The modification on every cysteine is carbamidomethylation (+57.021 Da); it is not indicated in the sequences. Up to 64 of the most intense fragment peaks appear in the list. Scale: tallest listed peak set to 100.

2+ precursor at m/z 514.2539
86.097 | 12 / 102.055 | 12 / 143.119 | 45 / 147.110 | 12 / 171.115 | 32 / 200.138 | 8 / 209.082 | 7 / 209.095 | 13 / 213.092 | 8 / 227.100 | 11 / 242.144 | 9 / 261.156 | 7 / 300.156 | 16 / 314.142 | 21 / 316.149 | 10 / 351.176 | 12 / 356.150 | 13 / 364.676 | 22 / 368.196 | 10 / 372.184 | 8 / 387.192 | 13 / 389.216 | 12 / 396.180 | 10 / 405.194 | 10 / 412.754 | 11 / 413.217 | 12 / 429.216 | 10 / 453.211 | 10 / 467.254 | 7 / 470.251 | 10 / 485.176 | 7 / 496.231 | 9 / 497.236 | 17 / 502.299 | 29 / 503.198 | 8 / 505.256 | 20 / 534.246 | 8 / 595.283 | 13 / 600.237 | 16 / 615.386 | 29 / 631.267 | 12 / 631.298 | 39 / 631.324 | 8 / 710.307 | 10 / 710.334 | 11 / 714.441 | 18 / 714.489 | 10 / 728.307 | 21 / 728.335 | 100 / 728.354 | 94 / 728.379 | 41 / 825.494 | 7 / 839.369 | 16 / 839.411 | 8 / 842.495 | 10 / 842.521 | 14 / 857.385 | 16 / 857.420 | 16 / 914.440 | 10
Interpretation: GLEPPEEEK
Match confidence: confident
Competing matches: none in contention
Modified residues: none
Monoisotopic mass: 1026.4870 Da
Matched intensity: 36%
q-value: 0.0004
Organism: Homo sapiens
Observed mass: 1026.493 Da
Ion assignments:
- y1, 147.110
- y3, 405.194
- y4, 534.246
- y5, 631.298
- y5(2+), 316.149
- y6, 728.354
- y6(2+), 364.676
- y7, 857.385
- b2, 171.115
- b3, 300.156
- y3-H2O, 387.192
- y6-H2O, 710.334
- y7-H2O, 839.369
- a2, 143.119
- imm(L/I), 86.097
- imm(E), 102.055

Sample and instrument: Sample origin: Homo sapiens. Recorded for this sample: material: induced pluripotent stem cells; strain: 32R1-P32. Digestion was done with trypsin. Note that the instrument was TripleTOF 5600.